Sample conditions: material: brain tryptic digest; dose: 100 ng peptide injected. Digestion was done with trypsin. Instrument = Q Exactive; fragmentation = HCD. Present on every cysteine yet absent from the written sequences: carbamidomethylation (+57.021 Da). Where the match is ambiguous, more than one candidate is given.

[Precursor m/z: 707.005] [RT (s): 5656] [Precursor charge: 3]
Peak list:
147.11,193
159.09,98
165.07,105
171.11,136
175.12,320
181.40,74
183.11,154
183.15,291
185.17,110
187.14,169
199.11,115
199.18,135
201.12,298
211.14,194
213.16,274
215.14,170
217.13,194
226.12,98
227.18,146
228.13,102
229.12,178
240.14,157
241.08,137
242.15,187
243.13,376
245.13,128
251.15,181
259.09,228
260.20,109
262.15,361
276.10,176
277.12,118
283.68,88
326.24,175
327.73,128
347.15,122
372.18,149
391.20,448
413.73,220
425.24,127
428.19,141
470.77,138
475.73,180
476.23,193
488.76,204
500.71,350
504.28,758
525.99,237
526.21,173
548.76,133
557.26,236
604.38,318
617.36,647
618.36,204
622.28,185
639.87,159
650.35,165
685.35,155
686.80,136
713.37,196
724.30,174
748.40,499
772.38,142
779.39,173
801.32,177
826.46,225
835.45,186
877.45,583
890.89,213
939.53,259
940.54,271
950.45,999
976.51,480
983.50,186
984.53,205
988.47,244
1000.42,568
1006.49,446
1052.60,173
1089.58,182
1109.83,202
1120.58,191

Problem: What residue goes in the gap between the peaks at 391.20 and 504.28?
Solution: For a gap of 113.08, the match is leucine or isoleucine (L/I), with residue mass 113.08.

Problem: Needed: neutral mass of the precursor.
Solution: Applying (m/z − 1.00728) × 3 yields 2117.993 Da.

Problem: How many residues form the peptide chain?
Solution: The peptide has 17 residues.

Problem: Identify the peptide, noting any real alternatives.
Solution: LHCDPTFELEEMILESR (confidence 0.99)

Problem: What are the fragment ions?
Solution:
* 175.12 = y(1)+
* 245.13 = y(2)-NH3+
* 251.15 = b(2)+
* 262.15 = y(2)+
* 372.18 = internal ELE
* 391.20 = y(3)+
* 500.71 = b(8)++
* 504.28 = y(4)+
* 526.21 = b(4)+
* 557.26 = b(9)++
* 617.36 = y(5)+
* 724.30 = b(6)+
* 748.40 = y(6)+
* 877.45 = y(7)+
* 988.47 = y(8)-H2O+
* 1000.42 = b(8)+
* 1006.49 = y(8)+

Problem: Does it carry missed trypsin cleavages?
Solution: None were missed.

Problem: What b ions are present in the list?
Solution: b2, b4, b6, b8 and b9.